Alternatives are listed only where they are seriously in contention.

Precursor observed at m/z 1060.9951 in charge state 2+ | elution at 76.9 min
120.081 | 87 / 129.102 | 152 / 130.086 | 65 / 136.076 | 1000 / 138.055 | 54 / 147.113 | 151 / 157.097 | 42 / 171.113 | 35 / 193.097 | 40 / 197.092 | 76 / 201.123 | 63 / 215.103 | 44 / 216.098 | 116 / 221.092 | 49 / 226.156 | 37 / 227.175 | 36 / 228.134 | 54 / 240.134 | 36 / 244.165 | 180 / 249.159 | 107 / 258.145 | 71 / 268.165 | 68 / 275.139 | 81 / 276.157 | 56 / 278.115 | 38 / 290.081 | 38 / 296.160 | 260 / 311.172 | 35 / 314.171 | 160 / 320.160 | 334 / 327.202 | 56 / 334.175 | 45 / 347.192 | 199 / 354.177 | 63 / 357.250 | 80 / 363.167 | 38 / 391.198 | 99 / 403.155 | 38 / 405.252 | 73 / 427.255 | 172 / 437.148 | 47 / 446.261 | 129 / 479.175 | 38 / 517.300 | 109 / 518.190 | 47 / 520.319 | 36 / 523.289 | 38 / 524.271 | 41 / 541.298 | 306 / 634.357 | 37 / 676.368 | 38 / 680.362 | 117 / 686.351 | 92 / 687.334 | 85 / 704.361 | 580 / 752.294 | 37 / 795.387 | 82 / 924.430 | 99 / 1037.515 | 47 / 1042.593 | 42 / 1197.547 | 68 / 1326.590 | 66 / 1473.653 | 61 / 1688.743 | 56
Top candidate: VGYISQFEC(+57.02)IEDYAVAEK, 99%
Mods: carbamidomethylation on C9 | Elemental formula: C95H141N21O32S | Calculated mass: 2119.9772 Da | Mass error: -0.7 ppm | Cleavages seen: 13 of 17 | Residues whose order the peaks leave open: V1-G2, S5-Q6, F7-C9
Fragment annotation: y1 (147.113), y2 (276.157), y3 (347.192), y4 (446.261), y5 (517.300), y6 (680.362), y7 (795.387), y9 (1037.515), y12 (1473.653), y14 (1688.743), b2 (157.097), b3 (320.160), b10 (1197.547), b11 (1326.590), y1-NH3 (130.086), y2-H2O (258.145), a2 (129.102), int AV (171.113), int GY-CO (193.097), int IS (201.123), int SQ (216.098), int GY (221.092), int EC(+57.02) (290.081), int GYI (334.175), int SQF (363.167), int FEC(+57.02) (437.148), int EDYA (479.175), int C(+57.02)IED (518.190), imm. F (120.081), imm. Y (136.076)

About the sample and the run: The sample under study is from Treponema denticola ATCC 35405. Sample details: strain: ATCC 35405. Protease used: trypsin. MS instrument: Q Exactive.